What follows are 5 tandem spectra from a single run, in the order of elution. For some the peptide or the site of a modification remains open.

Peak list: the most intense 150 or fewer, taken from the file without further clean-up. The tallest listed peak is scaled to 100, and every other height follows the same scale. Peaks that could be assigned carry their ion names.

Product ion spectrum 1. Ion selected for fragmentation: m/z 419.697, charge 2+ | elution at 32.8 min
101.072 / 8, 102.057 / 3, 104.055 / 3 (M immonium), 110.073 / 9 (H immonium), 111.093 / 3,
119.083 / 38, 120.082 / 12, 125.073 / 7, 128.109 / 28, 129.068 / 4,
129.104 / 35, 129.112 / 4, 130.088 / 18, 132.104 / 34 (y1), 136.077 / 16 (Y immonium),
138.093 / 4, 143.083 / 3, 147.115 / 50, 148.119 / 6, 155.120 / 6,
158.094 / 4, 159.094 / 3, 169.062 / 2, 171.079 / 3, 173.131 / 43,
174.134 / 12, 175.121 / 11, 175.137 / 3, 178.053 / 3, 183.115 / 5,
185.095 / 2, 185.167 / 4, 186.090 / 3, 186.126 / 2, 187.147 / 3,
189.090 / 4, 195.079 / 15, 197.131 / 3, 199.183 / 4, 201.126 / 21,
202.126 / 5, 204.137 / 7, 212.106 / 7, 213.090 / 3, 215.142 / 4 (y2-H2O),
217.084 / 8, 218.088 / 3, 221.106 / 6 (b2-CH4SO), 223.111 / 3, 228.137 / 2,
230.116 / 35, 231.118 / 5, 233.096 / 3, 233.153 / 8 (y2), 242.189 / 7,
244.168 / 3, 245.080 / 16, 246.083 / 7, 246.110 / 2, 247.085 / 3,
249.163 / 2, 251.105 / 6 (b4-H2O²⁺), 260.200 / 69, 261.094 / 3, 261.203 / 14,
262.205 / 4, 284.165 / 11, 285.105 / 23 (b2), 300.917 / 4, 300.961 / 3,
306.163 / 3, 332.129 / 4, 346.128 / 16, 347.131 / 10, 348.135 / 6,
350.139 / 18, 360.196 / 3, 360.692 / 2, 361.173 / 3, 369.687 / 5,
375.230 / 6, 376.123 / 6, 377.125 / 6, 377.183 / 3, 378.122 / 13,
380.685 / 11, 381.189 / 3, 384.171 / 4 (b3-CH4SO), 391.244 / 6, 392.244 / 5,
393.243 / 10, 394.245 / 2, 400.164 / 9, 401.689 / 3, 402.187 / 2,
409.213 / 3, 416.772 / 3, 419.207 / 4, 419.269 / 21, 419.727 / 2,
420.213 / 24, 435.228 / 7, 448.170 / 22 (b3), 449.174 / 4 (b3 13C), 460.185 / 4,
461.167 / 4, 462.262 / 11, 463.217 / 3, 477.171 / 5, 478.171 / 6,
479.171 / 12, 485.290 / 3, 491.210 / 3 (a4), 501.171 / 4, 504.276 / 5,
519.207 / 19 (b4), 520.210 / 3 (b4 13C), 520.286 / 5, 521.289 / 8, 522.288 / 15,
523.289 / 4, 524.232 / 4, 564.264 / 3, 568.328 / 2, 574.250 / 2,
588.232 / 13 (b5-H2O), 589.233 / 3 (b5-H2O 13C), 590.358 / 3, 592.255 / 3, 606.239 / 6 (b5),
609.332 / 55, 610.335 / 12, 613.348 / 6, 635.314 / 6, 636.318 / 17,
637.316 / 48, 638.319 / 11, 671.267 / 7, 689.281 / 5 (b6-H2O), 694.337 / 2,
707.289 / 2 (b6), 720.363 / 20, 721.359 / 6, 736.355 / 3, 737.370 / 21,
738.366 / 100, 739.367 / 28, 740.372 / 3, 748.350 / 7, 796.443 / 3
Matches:
- M(ox)HYASTL: tentative, 60%
- another sequence or form: tentative, 40%

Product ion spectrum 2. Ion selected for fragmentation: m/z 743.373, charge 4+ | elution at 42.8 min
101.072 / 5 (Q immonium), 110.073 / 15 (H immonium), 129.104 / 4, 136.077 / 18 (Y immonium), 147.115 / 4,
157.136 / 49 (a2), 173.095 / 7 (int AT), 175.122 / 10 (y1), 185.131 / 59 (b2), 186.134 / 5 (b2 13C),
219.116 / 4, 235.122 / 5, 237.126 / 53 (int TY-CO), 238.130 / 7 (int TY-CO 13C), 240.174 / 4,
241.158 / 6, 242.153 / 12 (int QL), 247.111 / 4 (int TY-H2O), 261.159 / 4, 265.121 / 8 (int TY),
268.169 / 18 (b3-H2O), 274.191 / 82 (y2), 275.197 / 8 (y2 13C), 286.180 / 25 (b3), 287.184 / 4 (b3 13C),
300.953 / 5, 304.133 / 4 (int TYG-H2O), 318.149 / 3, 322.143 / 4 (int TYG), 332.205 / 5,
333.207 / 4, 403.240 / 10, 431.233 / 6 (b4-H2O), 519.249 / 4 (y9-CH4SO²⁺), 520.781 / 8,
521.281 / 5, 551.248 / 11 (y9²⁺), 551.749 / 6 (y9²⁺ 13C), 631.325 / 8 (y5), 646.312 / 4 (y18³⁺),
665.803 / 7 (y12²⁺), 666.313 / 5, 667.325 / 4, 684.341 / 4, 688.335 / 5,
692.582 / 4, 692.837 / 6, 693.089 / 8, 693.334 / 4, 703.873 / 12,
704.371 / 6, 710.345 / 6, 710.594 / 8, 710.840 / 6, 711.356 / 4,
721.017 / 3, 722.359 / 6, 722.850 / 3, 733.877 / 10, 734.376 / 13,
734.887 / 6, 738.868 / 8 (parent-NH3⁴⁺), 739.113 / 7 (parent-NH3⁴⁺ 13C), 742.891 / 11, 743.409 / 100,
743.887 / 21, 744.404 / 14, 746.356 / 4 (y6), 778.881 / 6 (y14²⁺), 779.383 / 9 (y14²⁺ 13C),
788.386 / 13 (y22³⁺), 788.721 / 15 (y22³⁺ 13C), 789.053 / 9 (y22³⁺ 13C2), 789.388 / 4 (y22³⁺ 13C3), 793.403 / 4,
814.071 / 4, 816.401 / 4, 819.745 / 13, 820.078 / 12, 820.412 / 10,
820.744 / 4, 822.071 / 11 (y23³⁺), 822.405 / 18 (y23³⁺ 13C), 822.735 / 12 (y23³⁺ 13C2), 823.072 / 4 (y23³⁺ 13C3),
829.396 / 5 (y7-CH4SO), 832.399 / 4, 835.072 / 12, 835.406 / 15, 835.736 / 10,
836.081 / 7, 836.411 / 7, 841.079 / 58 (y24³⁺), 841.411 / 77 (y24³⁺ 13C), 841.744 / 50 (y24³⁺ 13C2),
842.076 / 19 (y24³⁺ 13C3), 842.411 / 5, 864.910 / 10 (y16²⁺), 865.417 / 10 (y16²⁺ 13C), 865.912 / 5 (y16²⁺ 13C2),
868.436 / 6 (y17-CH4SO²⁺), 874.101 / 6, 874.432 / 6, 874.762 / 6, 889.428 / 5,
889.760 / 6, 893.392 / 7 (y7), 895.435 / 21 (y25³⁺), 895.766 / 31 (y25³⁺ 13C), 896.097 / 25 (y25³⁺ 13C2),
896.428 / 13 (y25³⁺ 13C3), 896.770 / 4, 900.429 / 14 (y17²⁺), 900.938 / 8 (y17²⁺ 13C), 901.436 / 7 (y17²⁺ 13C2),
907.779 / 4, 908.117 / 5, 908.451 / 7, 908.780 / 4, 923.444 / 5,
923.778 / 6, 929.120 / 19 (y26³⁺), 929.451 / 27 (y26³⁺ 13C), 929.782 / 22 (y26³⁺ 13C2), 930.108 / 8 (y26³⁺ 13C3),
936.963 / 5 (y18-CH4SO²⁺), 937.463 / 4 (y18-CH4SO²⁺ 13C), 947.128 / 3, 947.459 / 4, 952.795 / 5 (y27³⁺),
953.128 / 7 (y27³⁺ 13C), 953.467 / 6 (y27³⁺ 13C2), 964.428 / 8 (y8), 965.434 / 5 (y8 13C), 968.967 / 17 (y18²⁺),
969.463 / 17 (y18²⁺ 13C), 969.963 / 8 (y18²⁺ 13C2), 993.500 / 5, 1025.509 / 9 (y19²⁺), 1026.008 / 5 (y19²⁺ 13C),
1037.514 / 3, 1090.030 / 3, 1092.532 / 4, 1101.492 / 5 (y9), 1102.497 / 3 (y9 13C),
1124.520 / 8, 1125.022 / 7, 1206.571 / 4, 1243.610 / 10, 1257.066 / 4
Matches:
- LATYGTGQQLHAGDLIGTAHAM(ox)DQNDVR with an M+1 precursor: firm, 98%
Theoretical neutral mass: 2968.4097 Da
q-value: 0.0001
Stretches of unproven order: G7-Q9, G13-D14, G17-A19, Q24-D26

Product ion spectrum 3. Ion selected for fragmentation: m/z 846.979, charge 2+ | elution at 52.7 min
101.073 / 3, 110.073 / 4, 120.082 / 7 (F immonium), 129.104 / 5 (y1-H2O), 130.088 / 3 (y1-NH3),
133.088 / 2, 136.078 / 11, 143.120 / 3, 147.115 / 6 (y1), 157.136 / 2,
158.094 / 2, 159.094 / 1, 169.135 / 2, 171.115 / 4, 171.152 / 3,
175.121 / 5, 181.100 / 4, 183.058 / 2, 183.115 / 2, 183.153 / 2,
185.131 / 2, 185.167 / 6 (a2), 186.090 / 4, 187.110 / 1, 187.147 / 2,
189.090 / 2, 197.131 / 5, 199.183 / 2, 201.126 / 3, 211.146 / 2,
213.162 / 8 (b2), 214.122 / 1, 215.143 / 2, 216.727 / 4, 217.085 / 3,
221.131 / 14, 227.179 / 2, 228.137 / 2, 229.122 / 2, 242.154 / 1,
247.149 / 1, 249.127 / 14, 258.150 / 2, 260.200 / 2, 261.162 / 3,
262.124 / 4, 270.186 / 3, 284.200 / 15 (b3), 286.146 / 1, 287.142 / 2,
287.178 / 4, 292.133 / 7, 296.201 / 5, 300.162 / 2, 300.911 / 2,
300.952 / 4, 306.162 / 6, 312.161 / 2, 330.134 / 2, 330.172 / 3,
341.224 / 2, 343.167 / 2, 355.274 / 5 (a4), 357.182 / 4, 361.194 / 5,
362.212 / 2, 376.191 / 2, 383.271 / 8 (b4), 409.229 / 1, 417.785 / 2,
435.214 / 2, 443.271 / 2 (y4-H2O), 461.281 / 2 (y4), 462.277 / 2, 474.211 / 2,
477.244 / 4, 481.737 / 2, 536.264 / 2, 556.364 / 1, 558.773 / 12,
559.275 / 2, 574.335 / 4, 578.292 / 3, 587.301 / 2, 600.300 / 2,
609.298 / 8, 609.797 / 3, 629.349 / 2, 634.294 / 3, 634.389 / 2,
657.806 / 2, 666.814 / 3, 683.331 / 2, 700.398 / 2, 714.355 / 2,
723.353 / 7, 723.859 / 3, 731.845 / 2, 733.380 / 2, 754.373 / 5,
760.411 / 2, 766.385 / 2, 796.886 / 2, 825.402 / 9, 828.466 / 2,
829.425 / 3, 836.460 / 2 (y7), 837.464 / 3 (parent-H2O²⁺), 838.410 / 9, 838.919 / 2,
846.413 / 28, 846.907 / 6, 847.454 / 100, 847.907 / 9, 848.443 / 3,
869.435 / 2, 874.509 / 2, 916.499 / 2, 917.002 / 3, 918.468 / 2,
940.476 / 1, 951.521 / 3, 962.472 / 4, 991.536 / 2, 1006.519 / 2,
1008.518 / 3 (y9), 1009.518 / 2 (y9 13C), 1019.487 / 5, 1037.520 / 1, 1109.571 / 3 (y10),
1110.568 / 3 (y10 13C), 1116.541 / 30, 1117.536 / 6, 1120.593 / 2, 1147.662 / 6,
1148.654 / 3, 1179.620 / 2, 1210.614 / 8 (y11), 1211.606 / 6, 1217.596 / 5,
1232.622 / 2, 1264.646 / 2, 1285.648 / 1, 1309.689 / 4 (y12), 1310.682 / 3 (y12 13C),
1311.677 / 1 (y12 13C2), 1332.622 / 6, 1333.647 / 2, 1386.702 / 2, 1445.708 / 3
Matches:
- LVAVVTTGDFEVNTVK with an M+1 precursor: good, 90%
Theoretical neutral mass: 1690.9142 Da
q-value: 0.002
Stretches of unproven order: L1-V2, G8-D9, F10-V12, N13-V15

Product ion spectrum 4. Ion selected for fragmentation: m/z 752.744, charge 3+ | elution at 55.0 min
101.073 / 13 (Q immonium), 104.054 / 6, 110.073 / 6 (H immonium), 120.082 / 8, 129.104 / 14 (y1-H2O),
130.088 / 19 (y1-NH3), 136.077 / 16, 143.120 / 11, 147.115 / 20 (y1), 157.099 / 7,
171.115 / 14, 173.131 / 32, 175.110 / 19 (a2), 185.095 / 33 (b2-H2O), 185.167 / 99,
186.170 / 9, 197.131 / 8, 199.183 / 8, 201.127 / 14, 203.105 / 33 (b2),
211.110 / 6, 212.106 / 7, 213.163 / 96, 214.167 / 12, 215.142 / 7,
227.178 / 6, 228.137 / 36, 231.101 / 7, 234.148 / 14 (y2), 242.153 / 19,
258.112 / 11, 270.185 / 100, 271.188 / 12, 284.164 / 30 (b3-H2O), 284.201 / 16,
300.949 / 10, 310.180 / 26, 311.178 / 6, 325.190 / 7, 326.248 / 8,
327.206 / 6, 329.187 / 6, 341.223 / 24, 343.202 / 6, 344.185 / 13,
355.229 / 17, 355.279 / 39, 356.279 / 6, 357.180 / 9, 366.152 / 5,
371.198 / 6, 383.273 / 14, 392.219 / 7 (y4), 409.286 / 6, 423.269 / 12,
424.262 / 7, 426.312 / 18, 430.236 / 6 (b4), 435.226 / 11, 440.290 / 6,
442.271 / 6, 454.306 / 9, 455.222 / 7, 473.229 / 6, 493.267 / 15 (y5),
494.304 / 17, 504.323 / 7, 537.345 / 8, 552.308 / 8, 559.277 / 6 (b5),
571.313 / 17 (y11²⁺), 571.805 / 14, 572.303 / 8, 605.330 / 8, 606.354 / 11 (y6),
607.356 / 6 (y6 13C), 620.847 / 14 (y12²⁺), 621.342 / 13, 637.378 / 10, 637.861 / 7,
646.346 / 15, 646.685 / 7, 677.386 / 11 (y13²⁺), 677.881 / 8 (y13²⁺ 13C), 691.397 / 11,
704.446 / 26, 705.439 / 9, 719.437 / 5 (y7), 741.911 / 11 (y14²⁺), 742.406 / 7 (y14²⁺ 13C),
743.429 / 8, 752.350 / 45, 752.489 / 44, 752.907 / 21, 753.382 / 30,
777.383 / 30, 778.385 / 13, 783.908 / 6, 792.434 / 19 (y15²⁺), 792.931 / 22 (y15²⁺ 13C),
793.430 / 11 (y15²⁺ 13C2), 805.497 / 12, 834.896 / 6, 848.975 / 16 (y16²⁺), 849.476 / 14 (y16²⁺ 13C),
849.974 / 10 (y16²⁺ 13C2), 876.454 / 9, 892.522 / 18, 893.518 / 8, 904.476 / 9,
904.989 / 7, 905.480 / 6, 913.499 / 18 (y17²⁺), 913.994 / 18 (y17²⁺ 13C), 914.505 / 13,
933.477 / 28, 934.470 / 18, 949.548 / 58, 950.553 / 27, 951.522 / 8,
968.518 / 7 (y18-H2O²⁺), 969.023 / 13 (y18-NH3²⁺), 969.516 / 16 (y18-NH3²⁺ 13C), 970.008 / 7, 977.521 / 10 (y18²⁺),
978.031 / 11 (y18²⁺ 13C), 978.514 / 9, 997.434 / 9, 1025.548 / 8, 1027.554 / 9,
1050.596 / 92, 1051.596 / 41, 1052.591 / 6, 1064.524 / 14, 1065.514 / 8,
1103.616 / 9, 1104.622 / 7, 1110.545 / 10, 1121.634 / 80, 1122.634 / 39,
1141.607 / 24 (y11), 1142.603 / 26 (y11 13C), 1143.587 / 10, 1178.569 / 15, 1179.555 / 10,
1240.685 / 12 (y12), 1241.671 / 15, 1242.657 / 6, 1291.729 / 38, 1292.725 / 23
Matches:
- TTVQELTEIVGNNHIITSASK with an M+1 precursor: firm, 98%
Theoretical neutral mass: 2254.1805 Da
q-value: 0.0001
Stretches of unproven order: G11-H14, S18-A19

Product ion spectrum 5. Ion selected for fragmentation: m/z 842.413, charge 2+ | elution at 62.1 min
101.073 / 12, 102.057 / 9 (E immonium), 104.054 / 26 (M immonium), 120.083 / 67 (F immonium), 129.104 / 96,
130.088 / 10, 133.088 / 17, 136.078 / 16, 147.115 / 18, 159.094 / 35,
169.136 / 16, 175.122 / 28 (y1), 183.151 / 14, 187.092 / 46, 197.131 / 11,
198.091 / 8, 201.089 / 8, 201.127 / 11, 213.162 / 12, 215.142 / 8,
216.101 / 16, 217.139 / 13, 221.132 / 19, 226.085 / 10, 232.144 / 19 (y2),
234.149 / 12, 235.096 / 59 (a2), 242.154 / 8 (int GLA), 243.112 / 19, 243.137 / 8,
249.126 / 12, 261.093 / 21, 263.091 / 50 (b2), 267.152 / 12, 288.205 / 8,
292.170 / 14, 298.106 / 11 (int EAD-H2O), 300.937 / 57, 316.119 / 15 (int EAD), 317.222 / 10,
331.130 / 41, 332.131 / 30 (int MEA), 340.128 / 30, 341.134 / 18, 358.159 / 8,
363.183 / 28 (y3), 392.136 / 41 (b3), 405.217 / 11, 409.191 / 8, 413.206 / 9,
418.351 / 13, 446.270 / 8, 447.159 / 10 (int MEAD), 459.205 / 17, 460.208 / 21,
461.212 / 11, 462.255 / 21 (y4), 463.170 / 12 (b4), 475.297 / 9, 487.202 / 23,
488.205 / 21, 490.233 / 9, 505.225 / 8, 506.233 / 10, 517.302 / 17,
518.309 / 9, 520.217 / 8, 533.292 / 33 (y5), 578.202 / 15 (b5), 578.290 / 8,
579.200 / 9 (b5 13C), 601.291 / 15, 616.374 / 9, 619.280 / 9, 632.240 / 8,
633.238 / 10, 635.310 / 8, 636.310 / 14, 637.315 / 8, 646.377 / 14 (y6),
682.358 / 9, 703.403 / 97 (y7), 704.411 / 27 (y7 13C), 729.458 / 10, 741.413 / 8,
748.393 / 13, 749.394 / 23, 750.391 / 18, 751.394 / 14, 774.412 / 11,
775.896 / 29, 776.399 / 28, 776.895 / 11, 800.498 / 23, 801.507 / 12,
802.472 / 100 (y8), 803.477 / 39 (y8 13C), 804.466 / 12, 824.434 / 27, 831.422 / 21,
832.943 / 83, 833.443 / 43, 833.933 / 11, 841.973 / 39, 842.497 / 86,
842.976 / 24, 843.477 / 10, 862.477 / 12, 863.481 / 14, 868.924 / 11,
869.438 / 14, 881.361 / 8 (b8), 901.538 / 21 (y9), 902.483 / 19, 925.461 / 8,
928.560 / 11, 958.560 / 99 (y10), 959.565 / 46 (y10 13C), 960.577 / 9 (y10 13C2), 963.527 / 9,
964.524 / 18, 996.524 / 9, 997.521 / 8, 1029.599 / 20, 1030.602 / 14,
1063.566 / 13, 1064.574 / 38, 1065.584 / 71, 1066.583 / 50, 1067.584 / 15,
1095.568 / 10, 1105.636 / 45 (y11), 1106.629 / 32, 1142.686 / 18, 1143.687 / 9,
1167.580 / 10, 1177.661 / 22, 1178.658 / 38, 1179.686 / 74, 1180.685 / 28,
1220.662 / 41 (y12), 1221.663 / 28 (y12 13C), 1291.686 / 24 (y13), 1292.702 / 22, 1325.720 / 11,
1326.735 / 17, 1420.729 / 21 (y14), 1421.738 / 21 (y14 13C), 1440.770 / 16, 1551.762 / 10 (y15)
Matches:
- MMEADFGVVGLAVMGR with an M+1 precursor: good, 90%
Theoretical neutral mass: 1681.7990 Da
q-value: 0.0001
Stretches of unproven order: none

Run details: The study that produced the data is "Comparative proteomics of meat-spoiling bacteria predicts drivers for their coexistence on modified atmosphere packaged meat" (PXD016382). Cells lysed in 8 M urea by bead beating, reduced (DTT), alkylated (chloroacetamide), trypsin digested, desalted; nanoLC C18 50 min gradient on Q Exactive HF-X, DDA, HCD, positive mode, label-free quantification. The sample: material: bacterial cells; medium: meat simulation medium; time: exponential growth phase. Cleaved with trypsin. Recorded with HCD fragmentation (instrument: Q Exactive HF-X).